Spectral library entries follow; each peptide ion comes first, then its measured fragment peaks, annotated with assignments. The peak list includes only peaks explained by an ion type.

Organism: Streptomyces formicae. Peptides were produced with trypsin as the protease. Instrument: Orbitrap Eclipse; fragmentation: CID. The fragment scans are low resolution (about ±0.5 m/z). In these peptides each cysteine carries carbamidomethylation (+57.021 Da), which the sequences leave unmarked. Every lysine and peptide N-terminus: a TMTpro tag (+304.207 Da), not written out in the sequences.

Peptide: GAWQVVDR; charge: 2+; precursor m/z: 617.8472
175.07	6	y1
433.15	17	b2
488.31	5	y4
591.34	9	a3
599.38	6	y5-NH3
608.71	29	prec-H2O^2+
747.43	25	b4
802.43	11	y6
846.54	28	b5
847.41	6	b5 M+1
873.44	7	y7
945.58	14	b6
1060.55	100	b7
1061.50	14	b7 M+1
Confidence: 99%